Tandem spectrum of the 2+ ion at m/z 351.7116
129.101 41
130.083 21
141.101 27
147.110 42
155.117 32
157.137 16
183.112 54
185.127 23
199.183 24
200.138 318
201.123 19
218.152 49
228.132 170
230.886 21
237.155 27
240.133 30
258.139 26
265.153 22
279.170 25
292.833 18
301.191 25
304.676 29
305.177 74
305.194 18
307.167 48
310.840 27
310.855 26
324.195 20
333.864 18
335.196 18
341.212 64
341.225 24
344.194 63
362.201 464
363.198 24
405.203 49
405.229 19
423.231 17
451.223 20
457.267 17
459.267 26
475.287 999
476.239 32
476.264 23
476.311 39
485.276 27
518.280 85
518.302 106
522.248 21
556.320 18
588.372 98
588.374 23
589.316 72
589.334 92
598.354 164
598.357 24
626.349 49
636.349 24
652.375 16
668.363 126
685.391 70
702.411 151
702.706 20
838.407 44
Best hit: NLLGSAK
Certainty: 99%
PTMs: none; Formula: C30H55N9O10; Error: +2.1 ppm; Intensity explained: 59%; Backbone bonds with an ion: 6 of 6; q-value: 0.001; Residues the ladder does not order: none
Marked peaks: y1-H2O 129.101, y1 147.110, a2 200.138, y2-NH3 201.123, y2 218.152, b2 228.132, y3 305.177, b3-NH3 324.195, b3 341.212, y4-H2O 344.194, y4 362.201, y5 475.287, b5 485.276, b6 556.320, y6 588.372, parent 702.411

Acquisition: Protease used: trypsin. These spectra were measured on TripleTOF 5600.